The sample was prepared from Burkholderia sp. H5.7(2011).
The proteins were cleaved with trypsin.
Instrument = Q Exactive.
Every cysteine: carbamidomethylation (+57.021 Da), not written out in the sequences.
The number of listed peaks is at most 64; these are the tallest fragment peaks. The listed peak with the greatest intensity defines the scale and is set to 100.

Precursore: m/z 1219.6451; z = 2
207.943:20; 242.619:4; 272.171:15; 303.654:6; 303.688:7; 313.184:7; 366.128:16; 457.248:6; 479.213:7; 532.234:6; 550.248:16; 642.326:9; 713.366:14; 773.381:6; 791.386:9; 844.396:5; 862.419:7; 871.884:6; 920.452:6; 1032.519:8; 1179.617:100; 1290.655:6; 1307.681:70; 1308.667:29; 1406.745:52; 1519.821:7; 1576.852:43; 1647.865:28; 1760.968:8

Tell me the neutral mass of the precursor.
2437.276 Da, obtained as 2 × (m/z − 1.00728).

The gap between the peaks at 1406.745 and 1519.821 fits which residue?
The separation is 113.076, consistent with leucine or isoleucine (L/I) at residue mass 113.084.

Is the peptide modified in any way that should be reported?
No modification to report.

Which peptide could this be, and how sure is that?
SYDLAQLAGLVQPANALAGGAGQPR - 99%

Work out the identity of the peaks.
272.171 (y(2)), 313.184 (internal LAQ), 366.128 (b(3)), 457.248 (y(4)), 479.213 (b(4)), 532.234 (b(5)-H2O), 550.248 (b(5)), 642.326 (y(7)), 713.366 (y(8)), 773.381 (b(7)-H2O), 791.386 (b(7)), 862.419 (b(8)), 1032.519 (b(10)), 1179.617 (y(13)), 1290.655 (y(14)-NH3), 1307.681 (y(14)), 1406.745 (y(15)), 1519.821 (y(16)), 1576.852 (y(17)), 1647.865 (y(18)), 1760.968 (y(19))

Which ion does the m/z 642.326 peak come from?
The ion y(7) accounts for m/z 642.326: the last 7 residues (GGAGQPR), charge 1+.

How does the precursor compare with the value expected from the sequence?
The error is +1.8 ppm, given a calculated m/z of 1219.6430.

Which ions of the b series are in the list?
b3, b4, b5, b7, b8 and b10.

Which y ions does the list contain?
y2, y4, y7, y8, y13, y14, y15, y16, y17, y18 and y19.